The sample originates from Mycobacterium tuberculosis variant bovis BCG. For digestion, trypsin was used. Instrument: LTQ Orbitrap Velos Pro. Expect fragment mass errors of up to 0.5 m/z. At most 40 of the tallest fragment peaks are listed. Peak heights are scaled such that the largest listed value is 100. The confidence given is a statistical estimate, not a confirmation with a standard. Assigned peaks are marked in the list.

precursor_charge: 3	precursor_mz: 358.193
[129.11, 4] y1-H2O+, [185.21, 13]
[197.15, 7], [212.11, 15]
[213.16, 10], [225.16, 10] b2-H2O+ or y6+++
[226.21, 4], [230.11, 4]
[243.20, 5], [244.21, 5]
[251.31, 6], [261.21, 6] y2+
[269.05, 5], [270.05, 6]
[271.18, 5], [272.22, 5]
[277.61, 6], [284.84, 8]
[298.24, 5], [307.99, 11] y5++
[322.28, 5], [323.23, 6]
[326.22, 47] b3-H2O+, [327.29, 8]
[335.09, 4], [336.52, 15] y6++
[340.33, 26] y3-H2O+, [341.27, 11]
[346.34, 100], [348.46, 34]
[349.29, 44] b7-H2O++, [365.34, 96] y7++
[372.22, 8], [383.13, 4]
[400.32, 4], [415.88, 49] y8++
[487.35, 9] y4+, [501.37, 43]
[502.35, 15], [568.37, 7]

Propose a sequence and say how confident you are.
ELTGGKEPNK [very high]